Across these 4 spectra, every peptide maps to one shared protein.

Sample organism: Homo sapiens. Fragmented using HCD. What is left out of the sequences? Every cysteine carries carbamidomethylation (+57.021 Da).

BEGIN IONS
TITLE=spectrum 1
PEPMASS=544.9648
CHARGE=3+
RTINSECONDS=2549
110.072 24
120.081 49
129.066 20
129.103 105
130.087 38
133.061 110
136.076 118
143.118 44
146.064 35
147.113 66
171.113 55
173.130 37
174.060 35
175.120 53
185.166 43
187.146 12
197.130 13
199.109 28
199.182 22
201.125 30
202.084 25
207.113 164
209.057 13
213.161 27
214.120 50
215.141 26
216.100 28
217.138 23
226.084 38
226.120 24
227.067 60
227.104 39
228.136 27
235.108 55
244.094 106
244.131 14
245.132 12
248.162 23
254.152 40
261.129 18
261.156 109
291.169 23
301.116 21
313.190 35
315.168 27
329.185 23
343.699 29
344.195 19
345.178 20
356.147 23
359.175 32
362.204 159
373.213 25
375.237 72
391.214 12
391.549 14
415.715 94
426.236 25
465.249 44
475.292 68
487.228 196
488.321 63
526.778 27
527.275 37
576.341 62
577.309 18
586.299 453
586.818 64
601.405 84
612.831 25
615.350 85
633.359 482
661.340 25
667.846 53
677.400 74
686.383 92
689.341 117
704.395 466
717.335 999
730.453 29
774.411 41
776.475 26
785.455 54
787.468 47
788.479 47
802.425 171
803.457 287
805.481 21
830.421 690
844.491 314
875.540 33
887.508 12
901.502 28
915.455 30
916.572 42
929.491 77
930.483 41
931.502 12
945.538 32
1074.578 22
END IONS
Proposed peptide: RQSDVMIVAGTLTNK, 0.99
Peaks accounted for: b_6 at 717.34, b_7 at 830.42, y_6 at 633.36, y_7 at 704.40, b_5 at 586.30, y_8 at 803.46, b_4 at 487.23, a_7 at 802.43, y_3 at 362.20, a_6 at 689.34, y_2 at 261.16, y_1-H2O at 129.10, b_7++ at 415.72, y_7-H2O at 686.38, y_6-H2O at 615.35, b_8 at 929.49, y_4 at 475.29, y_1 at 147.11, y_5 at 576.34, VA internal at 171.11, y_8-H2O at 785.46, b_8++ at 465.25, VA-CO internal at 143.12, IV-CO internal at 185.17, y_1-NH3 at 130.09, b_6++ at 359.18, y_7-H2O++ at 343.70, QS internal at 216.10, a_8 at 901.50, IV internal at 213.16, VAG internal at 228.14, TL internal at 215.14, MI-CO internal at 217.14, LTN internal at 329.19, AG internal at 129.07, y_3-NH3 at 345.18, y_3-H2O at 344.20, y_2-NH3 at 244.13, TL-H2O internal at 197.13, MI internal at 245.13, TL-CO internal at 187.15

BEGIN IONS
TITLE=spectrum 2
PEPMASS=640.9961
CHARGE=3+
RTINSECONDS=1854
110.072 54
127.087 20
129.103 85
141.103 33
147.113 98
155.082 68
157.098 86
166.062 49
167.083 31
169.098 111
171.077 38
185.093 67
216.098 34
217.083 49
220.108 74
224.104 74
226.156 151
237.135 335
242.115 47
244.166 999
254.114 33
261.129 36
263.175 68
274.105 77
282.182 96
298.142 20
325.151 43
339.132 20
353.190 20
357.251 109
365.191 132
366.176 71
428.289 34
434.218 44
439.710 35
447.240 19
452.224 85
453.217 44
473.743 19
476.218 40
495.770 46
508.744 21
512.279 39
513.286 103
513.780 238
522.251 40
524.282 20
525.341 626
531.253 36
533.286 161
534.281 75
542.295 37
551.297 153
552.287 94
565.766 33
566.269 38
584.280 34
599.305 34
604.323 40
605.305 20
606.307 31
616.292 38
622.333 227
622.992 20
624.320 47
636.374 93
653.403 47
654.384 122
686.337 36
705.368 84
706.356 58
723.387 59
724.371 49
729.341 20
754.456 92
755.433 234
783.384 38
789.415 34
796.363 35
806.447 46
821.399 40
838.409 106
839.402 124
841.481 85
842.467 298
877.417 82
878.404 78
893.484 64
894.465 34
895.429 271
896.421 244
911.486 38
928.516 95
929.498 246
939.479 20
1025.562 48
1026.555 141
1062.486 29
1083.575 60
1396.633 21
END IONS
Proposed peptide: VHQSVATDGPSSTQ(+0.98)PALPK, 0.99
Peaks accounted for: y_2 at 244.17, y_5 at 525.34, b_2 at 237.14, y_8 at 842.47, b_9 at 895.43, y_9 at 929.50, y_10++ at 513.78, y_7 at 755.43, b_6 at 622.33, b_5-H2O at 533.29, b_5 at 551.30, y_2-H2O at 226.16, y_10 at 1026.56, b_3 at 365.19, b_17++ at 839.40, y_6 at 654.38, PA internal at 169.10, y_3 at 357.25, b_8 at 838.41, y_1 at 147.11, PAL internal at 282.18, PS-CO internal at 157.10, y_1-H2O at 129.10, b_4 at 452.22, b_7-H2O at 705.37, b_9-H2O at 877.42, b_9-NH3 at 878.40, TDG internal at 274.11, GPS-H2O internal at 224.10, y_5++ at 263.18, GP internal at 155.08, PS internal at 185.09, y_11 at 1083.58, b_7 at 723.39, b_7-NH3 at 706.36, H immonium at 110.07, TD internal at 217.08, GPS internal at 242.12, b_4-H2O at 434.22, b_6-H2O at 604.32, y_9-H2O at 911.49, y_11++ at 542.30, b_11-H2O++ at 531.25, b_9-NH3++ at 439.71, y_4 at 428.29, QS internal at 216.10, PA-CO internal at 141.10, PS-H2O internal at 167.08, b_11-NH3 at 1062.49, b_14 at 1396.63, b_7-H2O++ at 353.19, b_6-NH3 at 605.31, GP-CO internal at 127.09, Q(+0.98)PA internal at 298.14

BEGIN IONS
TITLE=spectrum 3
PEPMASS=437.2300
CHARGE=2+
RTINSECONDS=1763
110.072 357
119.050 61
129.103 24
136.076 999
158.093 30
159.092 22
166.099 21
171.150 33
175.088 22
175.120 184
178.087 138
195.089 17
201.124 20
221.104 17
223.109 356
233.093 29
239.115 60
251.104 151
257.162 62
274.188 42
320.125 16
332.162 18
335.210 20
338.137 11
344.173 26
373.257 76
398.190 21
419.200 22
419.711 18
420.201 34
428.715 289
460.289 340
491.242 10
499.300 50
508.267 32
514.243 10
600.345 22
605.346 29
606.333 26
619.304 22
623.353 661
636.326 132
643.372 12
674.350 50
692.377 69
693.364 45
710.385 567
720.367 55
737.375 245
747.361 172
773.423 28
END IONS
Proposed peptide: YSYSVVR, 0.99
Peaks accounted for: Y immonium at 136.08, y_5 at 623.35, y_6 at 710.39, a_2 at 223.11, y_4 at 460.29, p-NH3++ at 428.72, y_1 at 175.12, b_2 at 251.10, y_3 at 373.26, y_6-H2O at 692.38, y_2-NH3 at 257.16, y_6-NH3 at 693.36, y_2 at 274.19, y_1-NH3 at 158.09, y_5-H2O at 605.35, b_2-H2O at 233.09, y_5-NH3 at 606.33, SYS-H2O internal at 320.13, SYS internal at 338.14

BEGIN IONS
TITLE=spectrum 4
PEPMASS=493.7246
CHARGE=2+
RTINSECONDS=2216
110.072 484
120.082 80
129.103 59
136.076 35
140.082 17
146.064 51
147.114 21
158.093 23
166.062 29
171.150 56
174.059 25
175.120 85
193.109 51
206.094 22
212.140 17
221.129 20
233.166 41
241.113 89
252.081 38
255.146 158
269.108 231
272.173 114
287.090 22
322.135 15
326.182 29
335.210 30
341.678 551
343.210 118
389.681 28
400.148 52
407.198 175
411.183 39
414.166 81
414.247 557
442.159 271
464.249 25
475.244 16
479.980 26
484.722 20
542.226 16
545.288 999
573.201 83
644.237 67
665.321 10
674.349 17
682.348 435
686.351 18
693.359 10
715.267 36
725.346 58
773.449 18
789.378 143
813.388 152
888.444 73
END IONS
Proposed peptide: (+42.01)-MMHMAAPR, 0.99
Peaks accounted for: y_5 at 545.29, y_4 at 414.25, y_6++ at 341.68, H immonium at 110.07, y_6 at 682.35, b_3 at 442.16, MH internal at 269.11, y_7++ at 407.20, y_2-NH3 at 255.15, y_7 at 813.39, y_3 at 343.21, y_2 at 272.17, MH-CO internal at 241.11, y_1 at 175.12, b_4 at 573.20, a_3 at 414.17, b_5 at 644.24, MHM internal at 400.15, a_1 at 146.06, HMAA internal at 411.18, y_3-NH3 at 326.18, b_1 at 174.06, y_1-NH3 at 158.09, b_2-H2O at 287.09, p-H2O++ at 484.72, y_6-NH3 at 665.32

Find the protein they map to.
NADH dehydrogenase [ubiquinone] iron-sulfur protein 7, mitochondrial (NDUFS7, O75251).

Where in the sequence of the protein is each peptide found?
VHQSVATDGPSSTQPALPK (30-48), MMHMAAPR (93-100), RQSDVMIVAGTLTNK (115-129), YSYSVVR (162-168).

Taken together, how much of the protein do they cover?
The covered part amounts to 49 of 213 residues (23%).